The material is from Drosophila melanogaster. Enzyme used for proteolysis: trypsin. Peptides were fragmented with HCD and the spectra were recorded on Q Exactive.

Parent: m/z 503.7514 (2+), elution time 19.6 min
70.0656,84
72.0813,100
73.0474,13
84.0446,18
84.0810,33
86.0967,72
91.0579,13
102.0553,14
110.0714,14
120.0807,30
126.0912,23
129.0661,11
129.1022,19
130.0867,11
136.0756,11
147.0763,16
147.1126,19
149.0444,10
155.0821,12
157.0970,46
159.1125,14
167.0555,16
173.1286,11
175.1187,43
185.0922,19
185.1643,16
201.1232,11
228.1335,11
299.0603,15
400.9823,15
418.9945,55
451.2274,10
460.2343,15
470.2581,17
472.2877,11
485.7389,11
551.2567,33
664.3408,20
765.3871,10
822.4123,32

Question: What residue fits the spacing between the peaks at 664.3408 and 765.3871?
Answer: The gap is 101.0463, which matches threonine (T), residue mass 101.0477.

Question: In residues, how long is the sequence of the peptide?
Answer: 9 residues.

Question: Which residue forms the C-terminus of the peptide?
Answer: Arginine, symbol R.

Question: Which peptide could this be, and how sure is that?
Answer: SPGTLFNDR (prob. 99%)

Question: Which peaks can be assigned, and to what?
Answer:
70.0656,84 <imm. P>
72.0813,100 <unassigned>
73.0474,13 <unassigned>
84.0446,18 <unassigned>
84.0810,33 <unassigned>
86.0967,72 <imm. L/I>
91.0579,13 <unassigned>
102.0553,14 <unassigned>
110.0714,14 <unassigned>
120.0807,30 <imm. F>
126.0912,23 <unassigned>
129.0661,11 <unassigned>
129.1022,19 <unassigned>
130.0867,11 <unassigned>
136.0756,11 <unassigned>
147.0763,16 <unassigned>
147.1126,19 <unassigned>
149.0444,10 <unassigned>
155.0821,12 <internal PG>
157.0970,46 <a2>
159.1125,14 <unassigned>
167.0555,16 <unassigned>
173.1286,11 <unassigned>
175.1187,43 <y1>
185.0922,19 <b2>
185.1643,16 <unassigned>
201.1232,11 <unassigned>
228.1335,11 <unassigned>
299.0603,15 <unassigned>
400.9823,15 <unassigned>
418.9945,55 <unassigned>
451.2274,10 <y8-H2O(2+)>
460.2343,15 <y8(2+)>
470.2581,17 <unassigned>
472.2877,11 <unassigned>
485.7389,11 <unassigned>
551.2567,33 <y4>
664.3408,20 <y5>
765.3871,10 <y6>
822.4123,32 <y7>

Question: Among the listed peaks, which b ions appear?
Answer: b2.

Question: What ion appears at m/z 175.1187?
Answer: mz=175.1187; ion=y1; description=the last residue (R), charge 1+

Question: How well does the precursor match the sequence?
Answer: That is an error of +0.3 ppm, since the calculated m/z is 503.7513.